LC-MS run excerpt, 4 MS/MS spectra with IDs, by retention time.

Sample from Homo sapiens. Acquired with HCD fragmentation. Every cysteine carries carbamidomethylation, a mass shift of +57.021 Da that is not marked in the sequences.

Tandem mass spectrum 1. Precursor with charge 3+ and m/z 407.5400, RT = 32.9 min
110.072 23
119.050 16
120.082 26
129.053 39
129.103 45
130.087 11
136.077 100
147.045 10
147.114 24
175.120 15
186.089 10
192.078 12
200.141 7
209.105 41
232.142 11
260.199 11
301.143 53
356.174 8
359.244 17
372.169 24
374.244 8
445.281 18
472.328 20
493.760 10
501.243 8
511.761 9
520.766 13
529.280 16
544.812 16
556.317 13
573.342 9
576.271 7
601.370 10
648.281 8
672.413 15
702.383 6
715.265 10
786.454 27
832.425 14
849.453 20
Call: YAHFEQANIK
Certainty: good
Could also be: none
Calculated monoisotopic mass: 1219.5986 Da; Intensity explained: 60%; From protein: Nucleoporin p54 (NUP54, Q7Z3B4); Precursor neutral mass: 1219.598 Da
Assignments:
mz,ion
110.072,immonium H
120.082,immonium F
129.103,y(1)-H2O
130.087,y(1)-NH3
136.077,immonium Y
147.114,y(1)
186.089,internal AN
209.105,internal AH
260.199,y(2)
356.174,internal AHF
372.169,b(3)
374.244,y(3)
445.281,y(4)
493.760,y(8)^2+
520.766,y(9)-NH3^2+
529.280,y(9)^2+
556.317,y(5)-NH3
573.342,y(5)
648.281,b(5)
702.383,y(6)
832.425,y(7)-NH3
849.453,y(7)

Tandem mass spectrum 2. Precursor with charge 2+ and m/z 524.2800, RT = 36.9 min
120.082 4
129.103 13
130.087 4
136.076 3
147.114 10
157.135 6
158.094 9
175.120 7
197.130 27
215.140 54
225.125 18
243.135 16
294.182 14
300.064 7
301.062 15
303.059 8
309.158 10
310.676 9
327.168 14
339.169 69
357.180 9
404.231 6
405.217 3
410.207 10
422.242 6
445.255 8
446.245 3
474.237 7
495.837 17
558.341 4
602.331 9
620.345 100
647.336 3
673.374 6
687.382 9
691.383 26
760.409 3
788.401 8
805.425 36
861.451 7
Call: ELNAPTQFK
Certainty: firm
Could also be: none
Calculated monoisotopic mass: 1046.5397 Da; Intensity explained: 77%; From protein: Nucleoporin p54 (NUP54, Q7Z3B4); Precursor neutral mass: 1046.545 Da
Assignments:
mz,ion
120.082,immonium F
129.103,y(1)-H2O
130.087,y(1)-NH3
147.114,y(1)
215.140,a(2)
225.125,b(2)-H2O
243.135,b(2)
294.182,y(2)
309.158,internal PTQ-H2O
310.676,y(5)^2+
327.168,internal PTQ
339.169,b(3)-H2O
357.180,b(3)
404.231,y(3)-H2O
405.217,y(3)-NH3
410.207,b(4)-H2O
422.242,y(3)
474.237,internal PTQF
602.331,y(5)-H2O
620.345,y(5)
673.374,y(6)-H2O
691.383,y(6)
788.401,y(7)-NH3
805.425,y(7)

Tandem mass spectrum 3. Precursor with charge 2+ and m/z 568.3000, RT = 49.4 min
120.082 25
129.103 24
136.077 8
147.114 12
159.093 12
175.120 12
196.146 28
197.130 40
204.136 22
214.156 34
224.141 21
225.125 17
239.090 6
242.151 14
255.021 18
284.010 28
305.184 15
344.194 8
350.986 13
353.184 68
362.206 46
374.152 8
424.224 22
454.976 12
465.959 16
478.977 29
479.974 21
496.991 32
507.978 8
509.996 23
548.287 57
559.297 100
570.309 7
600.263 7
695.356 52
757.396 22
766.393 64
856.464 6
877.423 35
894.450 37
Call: QLQAFWGTGK
Certainty: good
Could also be: none
Calculated monoisotopic mass: 1134.5822 Da; Intensity explained: 67%; From protein: Nucleoporin p54 (NUP54, Q7Z3B4); Precursor neutral mass: 1134.585 Da
Assignments:
mz,ion
120.082,immonium F
129.103,y(1)-H2O
147.114,y(1)
159.093,immonium W
204.136,y(2)
214.156,a(2)
224.141,b(2)-H2O
225.125,b(2)-NH3
242.151,b(2)
305.184,y(3)
344.194,y(4)-H2O
353.184,b(3)-NH3
362.206,y(4)
424.224,b(4)-NH3
548.287,y(5)
559.297,precursor-H2O^2+
570.309,b(5)-H2O
695.356,y(6)
766.393,y(7)
877.423,y(8)-NH3
894.450,y(8)

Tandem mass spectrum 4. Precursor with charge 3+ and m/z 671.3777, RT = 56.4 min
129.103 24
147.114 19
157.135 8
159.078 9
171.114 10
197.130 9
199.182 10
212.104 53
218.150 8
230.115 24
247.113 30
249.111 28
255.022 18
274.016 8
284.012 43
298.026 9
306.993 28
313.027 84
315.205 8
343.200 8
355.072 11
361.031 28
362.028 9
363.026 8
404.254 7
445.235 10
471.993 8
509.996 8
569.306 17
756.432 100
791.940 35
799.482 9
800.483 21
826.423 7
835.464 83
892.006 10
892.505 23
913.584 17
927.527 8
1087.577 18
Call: ASALSAPTLLGDERDAILAK
Certainty: good
Could also be: none
Calculated monoisotopic mass: 2011.0950 Da; Intensity explained: 48%; From protein: Nucleoporin p54 (NUP54, Q7Z3B4); Precursor neutral mass: 2011.111 Da
Assignments:
mz,ion
129.103,y(1)-H2O
147.114,y(1)
159.078,b(2)
171.114,internal LG
212.104,b(3)-H2O
218.150,y(2)
230.115,b(3)
315.205,a(4)
343.200,b(4)
756.432,y(14)^2+
791.940,y(15)^2+
835.464,y(16)^2+
892.006,y(17)^2+
927.527,y(18)^2+
1087.577,y(10)